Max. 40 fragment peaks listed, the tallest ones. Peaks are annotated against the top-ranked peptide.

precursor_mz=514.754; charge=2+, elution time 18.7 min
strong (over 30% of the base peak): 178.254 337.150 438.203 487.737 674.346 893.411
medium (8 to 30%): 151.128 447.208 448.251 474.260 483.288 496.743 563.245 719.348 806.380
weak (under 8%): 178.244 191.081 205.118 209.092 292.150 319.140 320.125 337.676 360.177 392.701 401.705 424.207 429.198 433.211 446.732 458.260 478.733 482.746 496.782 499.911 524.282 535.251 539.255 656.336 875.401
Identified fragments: 205.12 y(2) | 292.15 y(3) | 448.25 y(4) | 674.35 y(6) | 337.68 y(6)++ | 401.71 y(7)++ | 656.34 y(6)-H2O | 392.70 y(7)-H2O++ | 209.09 b(2)-H2O | 337.15 b(3)-H2O | 563.25 b(5)-H2O | 719.35 b(6)-H2O | 360.18 b(6)-H2O++ | 806.38 b(7)-H2O | 893.41 b(8)-H2O | 447.21 b(8)-H2O++
Sequences that fit: {"EPQPERSSV": 0.99}
Elemental formula: C42H69N13O17
Theoretical neutral mass: 1027.4934 Da
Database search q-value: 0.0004
Protein: Immediate early response gene 5 protein (IER5, Q5VY09)
Residues: 99-107
Taxon: Homo sapiens
Stretches of unproven order: E1-P2, P4-E5, S8-V9

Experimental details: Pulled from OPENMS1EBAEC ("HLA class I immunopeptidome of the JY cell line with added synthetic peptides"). The sample material stems from Homo sapiens. Recorded for this sample: strain: JY cell line. No digest: the peptides were measured without adding a protease. Fragmentation by CID.